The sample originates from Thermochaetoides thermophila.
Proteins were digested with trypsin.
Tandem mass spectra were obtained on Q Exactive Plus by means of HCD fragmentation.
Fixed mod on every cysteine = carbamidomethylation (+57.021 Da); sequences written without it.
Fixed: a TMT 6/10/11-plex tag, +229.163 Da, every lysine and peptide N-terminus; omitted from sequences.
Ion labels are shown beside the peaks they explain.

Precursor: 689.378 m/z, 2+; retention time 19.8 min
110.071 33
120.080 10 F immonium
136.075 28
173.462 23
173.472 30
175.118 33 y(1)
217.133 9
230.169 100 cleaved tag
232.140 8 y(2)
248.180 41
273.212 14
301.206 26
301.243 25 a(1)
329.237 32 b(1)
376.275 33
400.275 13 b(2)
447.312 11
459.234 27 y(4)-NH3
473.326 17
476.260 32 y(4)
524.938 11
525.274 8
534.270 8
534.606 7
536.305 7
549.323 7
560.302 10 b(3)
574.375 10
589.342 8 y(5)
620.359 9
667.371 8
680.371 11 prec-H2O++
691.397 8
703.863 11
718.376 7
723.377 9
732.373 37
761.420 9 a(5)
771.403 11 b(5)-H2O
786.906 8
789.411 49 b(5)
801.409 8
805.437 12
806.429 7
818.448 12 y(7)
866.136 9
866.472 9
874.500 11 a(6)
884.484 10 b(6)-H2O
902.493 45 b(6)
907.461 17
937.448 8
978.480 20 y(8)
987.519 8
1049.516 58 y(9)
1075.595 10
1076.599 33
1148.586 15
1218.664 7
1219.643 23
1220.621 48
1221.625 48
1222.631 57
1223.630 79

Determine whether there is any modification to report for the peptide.
None to report.

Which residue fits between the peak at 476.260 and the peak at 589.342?
gap=113.082; residue=leucine or isoleucine (L/I); residue mass=113.084

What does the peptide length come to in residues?
A total of 10 residues.

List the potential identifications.
VACQTIPFGR
Confidence in the match: 99%
Not ruled out: none

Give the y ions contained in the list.
y1, y2, y4, y5, y7, y8 and y9.